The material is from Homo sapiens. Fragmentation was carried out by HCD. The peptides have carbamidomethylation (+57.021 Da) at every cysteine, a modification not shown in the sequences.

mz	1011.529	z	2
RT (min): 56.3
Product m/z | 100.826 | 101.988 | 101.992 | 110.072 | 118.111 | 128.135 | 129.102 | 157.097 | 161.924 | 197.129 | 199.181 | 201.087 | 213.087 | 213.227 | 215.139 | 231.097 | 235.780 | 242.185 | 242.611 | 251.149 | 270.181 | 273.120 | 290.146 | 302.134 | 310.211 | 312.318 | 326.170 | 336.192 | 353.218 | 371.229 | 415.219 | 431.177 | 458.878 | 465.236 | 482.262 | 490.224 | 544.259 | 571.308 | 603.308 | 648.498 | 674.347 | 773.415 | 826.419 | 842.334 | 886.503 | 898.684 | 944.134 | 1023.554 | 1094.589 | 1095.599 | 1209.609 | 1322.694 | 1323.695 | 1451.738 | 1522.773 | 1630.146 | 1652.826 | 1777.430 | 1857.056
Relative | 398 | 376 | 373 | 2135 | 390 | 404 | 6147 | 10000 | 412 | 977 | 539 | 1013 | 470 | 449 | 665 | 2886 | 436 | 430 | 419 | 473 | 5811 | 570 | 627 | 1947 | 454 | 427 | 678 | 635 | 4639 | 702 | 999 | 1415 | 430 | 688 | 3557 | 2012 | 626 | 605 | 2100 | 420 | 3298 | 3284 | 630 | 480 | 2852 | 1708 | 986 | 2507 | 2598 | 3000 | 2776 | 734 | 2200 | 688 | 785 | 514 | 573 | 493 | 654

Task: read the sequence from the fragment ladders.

In neutral form, the 2+ precursor at m/z 1011.529 has a mass of 2021.043 Da.

y series | from C-terminus | start H2O + H+ (19.018):
y2 290.146: +271.128 = a gap that could be D + R
y4 490.224: +200.078 = a gap that could be A + E
y5 603.308: +113.084 = L/I
y6 674.347: +71.039 = A
y7 773.415: +99.068 = V
y8 886.503: +113.088 = L/I
y9 1023.554: +137.051 = H
y10 1094.589: +71.035 = A
y11 1209.609: +115.020 = D
y12 1322.694: +113.085 = L/I
y13 1451.738: +129.044 = E
y14 1522.773: +71.035 = A
Last y -> MH+ (whole peptide): 499.28 = an open gap

Here is the b series, read from the N-terminus and starting from a proton (1.007):
b(n) 157.097: +156.090 = a gap that could be R, or G + V
b(n) 270.181: +113.084 = L/I
b(n) 371.229: +101.048 = T
b(n) 571.308: +200.079 = a gap that could be A + E

From b 371.229, y 1522.773 and the neutral mass: 129.06 = E

Putting the steps together: [gap 156.090]LTEAELDAHLVAL[gap 200.078][gap 271.128]. This is not a full sequence. Each L may be isoleucine.

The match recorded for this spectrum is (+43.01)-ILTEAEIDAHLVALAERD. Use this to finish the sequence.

Gap 156.090 -> (+43.01)-I (156.090)
Gap 200.078 -> AE (200.080)
Gap 271.128 -> RD (271.128)
The peptide's calculated mass is 2021.043 Da.

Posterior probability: 99%
Assignments: 110.072 = immonium H | 129.102 = a1 | 157.097 = b1 | 197.129 = LT-H2O internal | 201.087 = EA internal | 213.087 = TE-H2O internal | 215.139 = LT internal | 231.097 = TE internal | 242.185 = a2 | 251.149 = HL internal | 270.181 = b2 | 273.120 = y2-NH3 | 290.146 = y2 | 302.134 = TEA internal | 353.218 = b3-H2O | 371.229 = b3 | 415.219 = LTEA internal | 431.177 = TEAE internal | 482.262 = b4-H2O | 490.224 = y4 | 571.308 = b5 | 603.308 = y5 | 674.347 = y6 | 773.415 = y7 | 826.419 = y15²⁺ | 886.503 = y8 | 1023.554 = y9 | 1094.589 = y10 | 1095.599 = y10 isotope | 1209.609 = y11 | 1322.694 = y12 | 1451.738 = y13 | 1522.773 = y14